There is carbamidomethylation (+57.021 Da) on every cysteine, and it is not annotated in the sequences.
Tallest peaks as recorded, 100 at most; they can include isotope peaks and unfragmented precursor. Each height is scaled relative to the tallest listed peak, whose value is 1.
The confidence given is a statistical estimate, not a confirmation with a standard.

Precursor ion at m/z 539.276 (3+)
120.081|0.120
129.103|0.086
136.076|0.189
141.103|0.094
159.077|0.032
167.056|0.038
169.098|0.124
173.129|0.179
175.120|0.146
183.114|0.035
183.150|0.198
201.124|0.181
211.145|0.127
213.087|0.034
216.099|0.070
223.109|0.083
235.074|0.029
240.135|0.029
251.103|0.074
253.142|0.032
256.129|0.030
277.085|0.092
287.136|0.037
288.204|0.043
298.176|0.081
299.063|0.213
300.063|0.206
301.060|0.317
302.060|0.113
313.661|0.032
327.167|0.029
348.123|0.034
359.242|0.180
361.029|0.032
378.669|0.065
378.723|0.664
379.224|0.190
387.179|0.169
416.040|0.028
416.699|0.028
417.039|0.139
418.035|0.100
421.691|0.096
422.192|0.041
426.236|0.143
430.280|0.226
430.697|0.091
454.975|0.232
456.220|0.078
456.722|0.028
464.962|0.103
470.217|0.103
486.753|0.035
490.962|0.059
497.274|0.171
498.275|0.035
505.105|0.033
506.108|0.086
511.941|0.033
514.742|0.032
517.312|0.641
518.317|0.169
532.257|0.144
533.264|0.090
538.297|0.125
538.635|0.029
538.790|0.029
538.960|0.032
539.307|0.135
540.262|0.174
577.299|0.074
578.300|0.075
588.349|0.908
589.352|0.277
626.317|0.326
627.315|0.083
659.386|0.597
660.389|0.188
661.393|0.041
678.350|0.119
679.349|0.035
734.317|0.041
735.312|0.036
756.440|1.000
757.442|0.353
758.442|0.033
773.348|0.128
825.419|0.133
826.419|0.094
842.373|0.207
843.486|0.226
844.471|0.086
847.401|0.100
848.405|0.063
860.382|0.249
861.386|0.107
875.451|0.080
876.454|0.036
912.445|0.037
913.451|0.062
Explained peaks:
141.10  int. PA-CO
159.08  int. AS
169.10  int. PA
173.13  int. LS-CO
175.12  y_1
183.11  int. LS-H2O
183.15  a_2
201.12  int. LS
211.15  b_2
216.10  int. SQ
235.07  int. M(ox)S
240.14  int. PAA
256.13  int. SPA
277.09  int. EM(ox)
287.14  int. SQA
288.20  y_2
298.18  b_3
327.17  int. SPAA
348.12  int. AEM(ox)
359.24  y_3
378.72  y_8^2+
379.22  y_8^2+ iso1
426.24  b_4
430.28  y_4
486.75  y_10-H2O^2+
497.27  b_5
498.28  b_5 iso1
517.31  y_5
518.32  y_5 iso1
588.35  y_6
589.35  y_6 iso1
626.32  b_6
627.32  b_6 iso1
659.39  y_7
660.39  y_7 iso1
661.39  y_7 iso2
756.44  y_8
757.44  y_8 iso1
758.44  y_8 iso2
773.35  b_7
842.37  b_8-H2O
860.38  b_8
861.39  b_8 iso1
Peptide: PLSQAEM(ox)SPAASAAIR
Confidence in the match: 99%
Other possibilities: nothing close
PTMs: oxidation on M7
Formula: C67H114N20O24S
Monoisotopic mass: 1614.8036 Da
Matched intensity: 62%
Cleavages seen: 14 of 15
From protein: Interferon-inducible protein AIM2 (AIM2, O14862)
Species: Homo sapiens
Order not shown by the fragments: P1-L2

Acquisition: The sample material stems from Homo sapiens. Protein cleavage by trypsin. Fragmentation mode: HCD.